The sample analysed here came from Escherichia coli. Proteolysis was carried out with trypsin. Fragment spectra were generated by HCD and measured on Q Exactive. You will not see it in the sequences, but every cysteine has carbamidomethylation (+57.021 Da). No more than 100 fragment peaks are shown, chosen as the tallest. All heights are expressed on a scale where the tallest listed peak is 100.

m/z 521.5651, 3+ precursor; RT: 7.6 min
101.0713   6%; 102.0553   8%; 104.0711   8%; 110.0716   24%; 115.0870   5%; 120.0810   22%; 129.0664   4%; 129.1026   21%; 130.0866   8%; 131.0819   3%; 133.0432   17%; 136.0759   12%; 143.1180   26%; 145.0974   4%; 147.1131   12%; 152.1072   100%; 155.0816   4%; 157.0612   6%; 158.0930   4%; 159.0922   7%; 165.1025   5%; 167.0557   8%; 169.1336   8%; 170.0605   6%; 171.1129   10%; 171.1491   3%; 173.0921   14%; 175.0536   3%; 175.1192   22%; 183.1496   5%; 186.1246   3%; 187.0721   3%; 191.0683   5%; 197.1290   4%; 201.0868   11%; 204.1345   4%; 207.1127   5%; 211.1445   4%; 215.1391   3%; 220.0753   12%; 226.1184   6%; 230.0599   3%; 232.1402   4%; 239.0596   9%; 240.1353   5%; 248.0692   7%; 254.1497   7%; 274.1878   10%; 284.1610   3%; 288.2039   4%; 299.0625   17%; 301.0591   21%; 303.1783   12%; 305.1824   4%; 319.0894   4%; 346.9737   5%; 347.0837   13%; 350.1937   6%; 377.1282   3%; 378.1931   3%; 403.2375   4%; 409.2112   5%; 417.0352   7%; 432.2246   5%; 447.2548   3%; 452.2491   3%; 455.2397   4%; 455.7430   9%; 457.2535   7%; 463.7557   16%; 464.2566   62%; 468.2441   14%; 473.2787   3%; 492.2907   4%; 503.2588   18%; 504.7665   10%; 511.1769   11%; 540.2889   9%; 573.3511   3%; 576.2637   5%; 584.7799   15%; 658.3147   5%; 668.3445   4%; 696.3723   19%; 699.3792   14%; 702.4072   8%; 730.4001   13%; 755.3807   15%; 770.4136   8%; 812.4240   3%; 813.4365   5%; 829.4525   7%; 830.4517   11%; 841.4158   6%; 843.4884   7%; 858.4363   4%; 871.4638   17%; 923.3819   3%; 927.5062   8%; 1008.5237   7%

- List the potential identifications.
  - CSFCGK(+68.03)SQHEVR: 0.90

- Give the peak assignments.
  101.0713  Q immonium
102.0553  E immonium
110.0716  H immonium
120.0810  F immonium
133.0432  a(1)
158.0930  y(1)-17
175.1192  y(1)
220.0753  a(2)
230.0599  b(2)-18
248.0692  b(2)
274.1878  y(2)
377.1282  b(3)-18
378.1931  y(6)(2+)
504.7665  y(8)(2+)
540.2889  y(4)
576.2637  y(9)-17(2+)
584.7799  y(9)(2+)
658.3147  y(10)(2+)
668.3445  y(5)
755.3807  y(6)
1008.5237  y(8)

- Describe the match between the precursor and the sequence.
  The m/z should be 521.5661 in theory, so the error is -2.0 ppm.